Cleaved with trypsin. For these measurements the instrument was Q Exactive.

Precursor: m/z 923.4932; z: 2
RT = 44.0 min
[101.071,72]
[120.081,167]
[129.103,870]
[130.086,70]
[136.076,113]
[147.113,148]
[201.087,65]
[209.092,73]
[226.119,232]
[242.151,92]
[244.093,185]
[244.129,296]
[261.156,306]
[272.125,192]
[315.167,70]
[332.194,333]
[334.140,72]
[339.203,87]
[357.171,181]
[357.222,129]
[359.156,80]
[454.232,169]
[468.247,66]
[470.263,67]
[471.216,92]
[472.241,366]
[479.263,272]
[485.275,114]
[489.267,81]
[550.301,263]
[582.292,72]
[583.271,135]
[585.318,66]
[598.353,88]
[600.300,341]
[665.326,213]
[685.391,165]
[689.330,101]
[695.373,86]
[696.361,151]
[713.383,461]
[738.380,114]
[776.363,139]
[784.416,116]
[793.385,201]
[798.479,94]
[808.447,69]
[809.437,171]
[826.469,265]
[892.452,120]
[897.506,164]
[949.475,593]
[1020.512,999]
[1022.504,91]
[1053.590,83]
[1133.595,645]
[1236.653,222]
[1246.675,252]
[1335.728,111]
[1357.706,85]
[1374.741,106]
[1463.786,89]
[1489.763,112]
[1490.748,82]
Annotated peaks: {"y1": 147.11, "y2": 261.16, "y3": 332.19, "y4": 479.26, "y5": 550.30, "y6": 665.33, "y7": 793.39, "y8": 892.45, "y9": 949.48, "y10": 1020.51, "y11": 1133.60, "y12": 1246.68, "y13": 1374.74, "y14": 1489.76, "y15 2+": 809.44, "b4": 472.24, "b5": 600.30, "b6": 713.38, "b7": 826.47, "b8": 897.51, "b10": 1053.59, "y1-H2O": 129.10, "y1-NH3": 130.09, "y2-NH3": 244.13, "y3-NH3": 315.17, "y7-NH3": 776.36, "y13-NH3": 1357.71, "b3-H2O": 339.20, "b4-H2O": 454.23, "b5-H2O": 582.29, "b5-NH3": 583.27, "b6-H2O": 695.37, "b6-NH3": 696.36, "b15-H2O 2+": 784.42, "a6": 685.39, "int(QL)": 242.15, "int(DQ)": 244.09, "int(DAF)": 334.14, "int(DKD)": 359.16, "int(DQLI)": 470.26, "int(KDQL)": 485.28, "imm(Q)": 101.07, "imm(F)": 120.08}
Best hit: LDKDQLIAGVQDAFANK
Estimated probability: 99%
Mods: none
Calculated mass: 1844.9632 Da
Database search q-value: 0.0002
Precursor neutral mass: 1844.972 Da
Stretches of unproven order: L1-D2